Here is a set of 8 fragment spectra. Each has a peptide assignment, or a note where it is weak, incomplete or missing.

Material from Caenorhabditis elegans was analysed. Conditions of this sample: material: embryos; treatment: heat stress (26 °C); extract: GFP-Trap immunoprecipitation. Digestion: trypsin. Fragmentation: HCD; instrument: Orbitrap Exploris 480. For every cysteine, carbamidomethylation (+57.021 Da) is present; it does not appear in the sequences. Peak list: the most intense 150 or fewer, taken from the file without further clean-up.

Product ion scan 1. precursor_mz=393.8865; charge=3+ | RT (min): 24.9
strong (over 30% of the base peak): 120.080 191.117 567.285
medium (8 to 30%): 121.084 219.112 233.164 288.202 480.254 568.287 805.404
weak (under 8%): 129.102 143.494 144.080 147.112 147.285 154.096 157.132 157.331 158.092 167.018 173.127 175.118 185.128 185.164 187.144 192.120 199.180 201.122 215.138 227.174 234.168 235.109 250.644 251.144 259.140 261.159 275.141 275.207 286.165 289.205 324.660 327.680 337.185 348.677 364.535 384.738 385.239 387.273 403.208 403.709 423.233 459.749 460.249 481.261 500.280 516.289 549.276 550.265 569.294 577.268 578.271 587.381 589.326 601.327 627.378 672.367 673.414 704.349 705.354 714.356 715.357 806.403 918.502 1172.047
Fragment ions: 147.112 -> y1 +K | 275.207 -> y2 +K | 589.326 -> y5 +EGQ | 704.349 -> y6 +D | 805.404 -> y7 +T | 403.208 -> y7 2+ | 918.502 -> y8 +L | 459.749 -> y8 2+ | 516.289 -> y9 2+ +L | 261.159 -> b2 +FL | 129.102 -> y1-H2O | 286.165 -> y5-H2O 2+ | 233.164 -> a2 | 120.080 -> F immonium | 121.084 -> F immonium iso1 | 234.168 -> a2 iso1 | 403.709 -> y7 2+ iso1 | 460.249 -> y8 2+ iso1 | 705.354 -> y6 iso1 | 806.403 -> y7 iso1
Proposed peptide: FLLTDEGQKK picked at isotope +1 (prob. 95%)
Intensity explained: 38% | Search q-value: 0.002

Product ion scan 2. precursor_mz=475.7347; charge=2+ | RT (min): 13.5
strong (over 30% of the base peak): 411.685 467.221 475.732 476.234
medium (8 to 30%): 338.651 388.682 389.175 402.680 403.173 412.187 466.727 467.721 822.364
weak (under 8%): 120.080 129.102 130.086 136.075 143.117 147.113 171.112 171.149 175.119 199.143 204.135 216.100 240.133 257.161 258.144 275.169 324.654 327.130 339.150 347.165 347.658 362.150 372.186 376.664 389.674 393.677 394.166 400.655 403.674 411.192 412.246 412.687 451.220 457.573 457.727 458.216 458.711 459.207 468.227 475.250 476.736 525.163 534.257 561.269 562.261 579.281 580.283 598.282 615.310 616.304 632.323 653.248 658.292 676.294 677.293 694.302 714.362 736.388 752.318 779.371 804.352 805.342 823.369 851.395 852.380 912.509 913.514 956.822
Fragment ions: 147.113 -> y1 +K | 275.169 -> y2 +Q | 653.248 -> y5 +PE(ca)N | 327.130 -> y5 2+ | 752.318 -> y6 +V | 376.664 -> y6 2+ | 851.395 -> y7 +V | 199.143 -> b2 +VV | 676.294 -> b6 | 804.352 -> b7 +Q | 129.102 -> y1-H2O | 130.086 -> y1-NH3 | 257.161 -> y2-H2O | 258.144 -> y2-NH3 | 372.186 -> y3-NH3 | 171.149 -> a2 | 466.727 -> precursor-H2O 2+ | 467.221 -> precursor-NH3 2+ | 475.732 -> precursor 2+ | 467.721 -> precursor-NH3 2+ iso1 | 468.227 -> precursor-NH3 2+ iso2 | 476.234 -> precursor 2+ iso1 | 476.736 -> precursor 2+ iso2 | 677.293 -> b6 iso1
Proposed peptide: VVVPENQK and a calcium ion in place of two protons (+37.947 Da), position not fixed by the fragments (prob. 75%)

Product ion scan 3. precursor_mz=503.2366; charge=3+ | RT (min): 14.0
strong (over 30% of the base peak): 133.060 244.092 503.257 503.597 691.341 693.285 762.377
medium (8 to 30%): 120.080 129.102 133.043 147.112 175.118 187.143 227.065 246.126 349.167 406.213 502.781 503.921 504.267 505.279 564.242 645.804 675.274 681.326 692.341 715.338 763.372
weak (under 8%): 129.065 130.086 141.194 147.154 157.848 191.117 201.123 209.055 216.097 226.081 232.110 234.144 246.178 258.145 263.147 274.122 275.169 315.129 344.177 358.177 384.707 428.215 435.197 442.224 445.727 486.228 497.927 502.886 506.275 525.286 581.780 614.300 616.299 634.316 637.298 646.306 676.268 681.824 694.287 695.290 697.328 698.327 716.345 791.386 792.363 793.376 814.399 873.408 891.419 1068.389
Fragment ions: 147.112 -> y1 +K | 275.169 -> y2 +Q | 435.197 -> y3 +C | 564.242 -> y4 +E | 693.285 -> y5 +E | 792.363 -> y6 +V | 274.122 -> b2 +CI | 614.300 -> b5 +KPD | 715.338 -> b6 +T | 358.177 -> b6 2+ | 814.399 -> b7 +V | 129.102 -> y1-H2O | 130.086 -> y1-NH3 | 258.145 -> y2-NH3 | 675.274 -> y5-H2O | 676.268 -> y5-NH3 | 697.328 -> b6-H2O | 349.167 -> b6-H2O 2+ | 133.043 -> a1 | 246.126 -> a2 | 694.287 -> y5 iso1 | 695.290 -> y5 iso2 | 698.327 -> b6-H2O iso1 | 716.345 -> b6 iso1
Proposed peptide: CIKPDTVEECQK picked at isotope +1 (prob. 99%)
Intensity explained: 25% | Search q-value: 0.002

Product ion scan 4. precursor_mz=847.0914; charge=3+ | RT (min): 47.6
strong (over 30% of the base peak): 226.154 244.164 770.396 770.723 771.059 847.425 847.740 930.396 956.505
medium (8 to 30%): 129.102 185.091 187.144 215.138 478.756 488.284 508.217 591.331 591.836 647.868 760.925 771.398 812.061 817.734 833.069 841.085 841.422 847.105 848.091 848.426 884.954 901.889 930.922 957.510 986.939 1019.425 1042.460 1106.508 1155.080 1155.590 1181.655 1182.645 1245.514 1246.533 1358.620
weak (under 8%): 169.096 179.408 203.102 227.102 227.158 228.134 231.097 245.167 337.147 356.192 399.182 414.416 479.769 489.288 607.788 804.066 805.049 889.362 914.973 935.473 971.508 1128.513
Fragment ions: 244.164 -> y2 +PK | 488.284 -> y4 +PF | 956.505 -> y8 | 478.756 -> y8 2+ | 1181.655 -> y10 +PK | 591.331 -> y10 2+ | 647.868 -> y11 2+ +I | 760.925 -> y13 2+ +PE | 884.954 -> y15 2+ +PE(na) | 935.473 -> y16 2+ +T | 1155.080 -> y21 2+ | 770.396 -> y21 3+ | 231.097 -> b2 +ET | 399.182 -> b4 +PA | 1019.425 -> b10 | 1245.514 -> b12 +PE | 1358.620 -> b13 +I | 129.102 -> y1-H2O | 226.154 -> y2-H2O | 203.102 -> a2 | 841.085 -> precursor-H2O 3+ | 841.422 -> precursor-NH3 3+ | 169.096 -> internal-PA | 227.102 -> internal-PE | 227.158 -> y2-H2O iso1 | 245.167 -> y2 iso1 | 489.288 -> y4 iso1 | 591.836 -> y10 2+ iso1 | 957.510 -> y8 iso1 | 1155.590 -> y21 2+ iso1
Proposed peptide: ETPAAEATPEPEIPKPEEIPFPK + a sodium ion in place of a proton (+21.982 Da) (site open) (prob. 40%)

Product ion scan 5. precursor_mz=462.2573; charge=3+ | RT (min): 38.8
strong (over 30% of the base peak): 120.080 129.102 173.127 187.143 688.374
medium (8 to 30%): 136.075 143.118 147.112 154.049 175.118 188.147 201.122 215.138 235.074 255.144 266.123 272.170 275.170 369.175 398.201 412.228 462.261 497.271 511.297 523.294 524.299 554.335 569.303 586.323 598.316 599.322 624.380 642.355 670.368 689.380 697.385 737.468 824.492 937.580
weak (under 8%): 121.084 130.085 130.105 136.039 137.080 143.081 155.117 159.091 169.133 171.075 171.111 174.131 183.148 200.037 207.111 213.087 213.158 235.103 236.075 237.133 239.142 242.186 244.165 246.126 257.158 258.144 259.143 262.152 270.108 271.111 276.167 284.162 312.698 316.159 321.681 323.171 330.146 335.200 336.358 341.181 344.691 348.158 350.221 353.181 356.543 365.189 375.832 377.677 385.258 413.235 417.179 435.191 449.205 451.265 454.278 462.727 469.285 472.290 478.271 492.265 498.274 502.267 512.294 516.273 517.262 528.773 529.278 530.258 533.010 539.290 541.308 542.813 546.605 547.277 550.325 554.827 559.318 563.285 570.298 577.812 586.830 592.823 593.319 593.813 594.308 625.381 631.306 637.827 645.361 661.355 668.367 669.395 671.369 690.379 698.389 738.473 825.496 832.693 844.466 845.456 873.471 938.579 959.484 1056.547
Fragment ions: 175.118 -> y1 +R | 272.170 -> y2 +P | 385.258 -> y3 +I | 472.290 -> y4 +S | 541.308 -> y5 +S(-h2o) | 688.374 -> y6 +F | 344.691 -> y6 2+ | 959.484 -> y9 +DGV | 1056.547 -> y10 +P | 528.773 -> y10 2+ | 592.823 -> y11 2+ +K | 201.122 -> b2 +SL | 598.316 -> b6 | 697.385 -> b7 +V | 255.144 -> y2-NH3 | 454.278 -> y4-H2O | 262.152 -> y5-H2O 2+ | 670.368 -> y6-H2O | 173.127 -> a2 | 669.395 -> a7 | 270.108 -> internal-PDG | 341.181 -> internal-KPD | 369.175 -> internal-PDGV | 398.201 -> internal-KPDG | 120.080 -> F immonium | 121.084 -> F immonium iso1 | 174.131 -> a2 iso1 | 271.111 -> internal-PDG iso1 | 529.278 -> y10 2+ iso1 | 593.319 -> y11 2+ iso1 | 599.322 -> b6 iso1 | 671.369 -> y6-H2O iso1 | 689.380 -> y6 iso1 | 690.379 -> y6 iso2 | 698.389 -> b7 iso1
Proposed peptide: SLKPDGVFS(-h2o)SIPR (prob. 75%) / SLKPDGVFSS(-h2o)IPR (prob. 15%)

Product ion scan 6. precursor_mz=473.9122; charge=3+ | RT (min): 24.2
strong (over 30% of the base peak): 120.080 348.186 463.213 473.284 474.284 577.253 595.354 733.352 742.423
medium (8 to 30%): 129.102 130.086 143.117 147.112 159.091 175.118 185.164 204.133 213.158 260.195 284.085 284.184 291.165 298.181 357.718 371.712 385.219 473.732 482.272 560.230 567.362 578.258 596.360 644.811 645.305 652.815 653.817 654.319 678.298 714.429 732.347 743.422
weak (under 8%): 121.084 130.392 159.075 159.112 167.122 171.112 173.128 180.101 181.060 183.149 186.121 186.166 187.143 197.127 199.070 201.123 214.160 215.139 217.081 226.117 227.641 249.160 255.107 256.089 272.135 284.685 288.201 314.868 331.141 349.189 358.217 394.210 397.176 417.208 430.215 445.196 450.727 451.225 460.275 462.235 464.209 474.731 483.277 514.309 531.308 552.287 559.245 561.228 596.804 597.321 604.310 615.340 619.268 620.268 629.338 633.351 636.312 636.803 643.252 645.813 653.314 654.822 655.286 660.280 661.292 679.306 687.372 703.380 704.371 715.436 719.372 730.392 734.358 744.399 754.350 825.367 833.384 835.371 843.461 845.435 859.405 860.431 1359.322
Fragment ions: 147.112 -> y1 +K | 204.133 -> y2 +G | 291.165 -> y3 +S | 348.186 -> y4 +G | 463.213 -> y5 +N(deam) | 577.253 -> y6 +N | 678.298 -> y7 +T | 825.367 -> y8 +F | 653.817 -> y12 2+ | 385.219 -> b3 +IDR | 482.272 -> b4 +P | 595.354 -> b5 +L | 298.181 -> b5 2+ | 742.423 -> b6 +F | 371.712 -> b6 2+ | 843.461 -> b7 +T | 129.102 -> y1-H2O | 130.086 -> y1-NH3 | 186.121 -> y2-H2O | 445.196 -> y5-H2O | 559.245 -> y6-H2O | 560.230 -> y6-NH3 | 660.280 -> y7-H2O | 331.141 -> y7-NH3 2+ | 644.811 -> y12-H2O 2+ | 645.305 -> y12-NH3 2+ | 201.123 -> a2 | 567.362 -> a5 | 714.429 -> a6 | 272.135 -> internal-DR | 514.309 -> internal-RPLF | 120.080 -> F immonium | 121.084 -> F immonium iso1 | 349.189 -> y4 iso1 | 483.277 -> b4 iso1 | 561.228 -> y6-NH3 iso1 | 578.258 -> y6 iso1 | 596.360 -> b5 iso1 | 654.319 -> y12 2+ iso1 | 654.822 -> y12 2+ iso2 | 679.306 -> y7 iso1 | 715.436 -> a6 iso1 | 743.422 -> b6 iso1
Proposed peptide: IDRPLFTNN(deam)GSGK (prob. 95%) / IDRPLFTN(deam)NGSGK (prob. 5%)
Intensity explained: 54% | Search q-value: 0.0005

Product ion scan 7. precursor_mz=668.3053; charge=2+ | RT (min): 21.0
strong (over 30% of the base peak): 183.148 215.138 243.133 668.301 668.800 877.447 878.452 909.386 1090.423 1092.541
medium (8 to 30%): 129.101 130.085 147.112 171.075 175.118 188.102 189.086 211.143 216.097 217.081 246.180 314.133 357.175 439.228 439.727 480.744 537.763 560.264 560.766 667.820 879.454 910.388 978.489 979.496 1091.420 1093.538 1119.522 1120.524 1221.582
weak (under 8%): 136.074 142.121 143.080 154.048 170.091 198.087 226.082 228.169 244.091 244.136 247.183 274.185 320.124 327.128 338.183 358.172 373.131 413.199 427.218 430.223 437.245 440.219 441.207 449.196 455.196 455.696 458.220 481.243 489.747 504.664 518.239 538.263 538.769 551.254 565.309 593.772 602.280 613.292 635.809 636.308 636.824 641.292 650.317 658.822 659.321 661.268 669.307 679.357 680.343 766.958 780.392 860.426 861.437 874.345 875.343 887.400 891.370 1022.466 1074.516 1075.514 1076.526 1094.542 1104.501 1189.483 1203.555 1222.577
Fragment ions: 147.112 -> y1 +K | 246.180 -> y2 +V | 909.386 -> y8 | 455.196 -> y8 2+ | 1022.466 -> y9 +I | 1119.522 -> y10 +P | 560.264 -> y10 2+ | 217.081 -> b2 +SE | 314.133 -> b3 +P | 427.218 -> b4 +I | 661.268 -> b6 +PD(na) | 1090.423 -> b10 | 1189.483 -> b11 +V | 129.101 -> y1-H2O | 130.085 -> y1-NH3 | 228.169 -> y2-H2O | 891.370 -> y8-H2O | 551.254 -> y10-H2O 2+ | 189.086 -> a2 | 668.301 -> precursor 2+ | 247.183 -> y2 iso1 | 455.696 -> y8 2+ iso1 | 560.766 -> y10 2+ iso1 | 668.800 -> precursor 2+ iso1 | 669.307 -> precursor 2+ iso2 | 910.388 -> y8 iso1 | 1091.420 -> b10 iso1 | 1120.524 -> y10 iso1
Proposed peptide: SEPIPDEQGDVK, carrying a sodium ion in place of a proton (+21.982 Da) at an undetermined site (prob. 90%)

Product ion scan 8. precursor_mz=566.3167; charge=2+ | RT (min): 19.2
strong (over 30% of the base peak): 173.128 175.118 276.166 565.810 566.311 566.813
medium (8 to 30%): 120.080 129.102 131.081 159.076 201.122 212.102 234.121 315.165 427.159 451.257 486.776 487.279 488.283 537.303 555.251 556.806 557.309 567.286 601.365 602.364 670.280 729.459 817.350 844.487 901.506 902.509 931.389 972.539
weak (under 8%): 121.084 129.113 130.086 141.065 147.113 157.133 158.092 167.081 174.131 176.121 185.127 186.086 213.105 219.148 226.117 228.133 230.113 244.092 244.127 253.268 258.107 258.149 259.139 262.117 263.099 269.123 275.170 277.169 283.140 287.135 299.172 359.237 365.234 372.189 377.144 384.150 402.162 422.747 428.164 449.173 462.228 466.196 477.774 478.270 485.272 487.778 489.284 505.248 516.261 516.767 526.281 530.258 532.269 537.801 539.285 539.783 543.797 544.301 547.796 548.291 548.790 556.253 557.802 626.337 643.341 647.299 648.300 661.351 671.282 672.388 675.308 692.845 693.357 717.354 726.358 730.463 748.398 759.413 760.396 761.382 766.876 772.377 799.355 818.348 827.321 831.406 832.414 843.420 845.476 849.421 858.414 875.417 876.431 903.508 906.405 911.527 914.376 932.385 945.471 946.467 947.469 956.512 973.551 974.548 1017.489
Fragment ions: 175.118 -> y1 +R | 359.237 -> y3 +AL | 488.283 -> y4 +E | 601.365 -> y5 +I | 729.459 -> y6 +K | 365.234 -> y6 2+ | 844.487 -> y7 +D | 422.747 -> y7 2+ | 901.506 -> y8 +G | 451.257 -> y8 2+ | 972.539 -> y9 +A | 486.776 -> y9 2+ | 537.303 -> y10 2+ +T | 159.076 -> b2 +GT | 230.113 -> b3 +A | 287.135 -> b4 +G | 402.162 -> b5 +D | 530.258 -> b6 +K | 643.341 -> b7 +I | 772.377 -> b8 +E | 843.420 -> b9 +A | 956.512 -> b10 +L | 158.092 -> y1-NH3 | 477.774 -> y9-H2O 2+ | 478.270 -> y9-NH3 2+ | 141.065 -> b2-H2O | 212.102 -> b3-H2O | 269.123 -> b4-H2O | 384.150 -> b5-H2O | 131.081 -> a2 | 259.139 -> a4 | 556.806 -> precursor-H2O 2+ | 565.810 -> precursor 2+ | 157.133 -> internal-AL-CO | 185.127 -> internal-AL | 244.092 -> internal-AGD | 244.127 -> internal-DK | 372.189 -> internal-AGDK | 129.113 -> R immonium | 176.121 -> y1 iso1 | 213.105 -> b3-H2O iso1 | 487.279 -> y9 2+ iso1 | 487.778 -> y9 2+ iso2 | 489.284 -> y4 iso1 | 537.801 -> y10 2+ iso1 | 557.309 -> precursor-H2O 2+ iso1 | 566.311 -> precursor 2+ iso1 | 566.813 -> precursor 2+ iso2 | 602.364 -> y5 iso1 | 730.463 -> y6 iso1 | 902.509 -> y8 iso1 | 903.508 -> y8 iso2 | 973.551 -> y9 iso1 | 974.548 -> y9 iso2
Proposed peptide: GTAGDKIEALR picked at isotope +1 (prob. 90%)
Intensity explained: 58% | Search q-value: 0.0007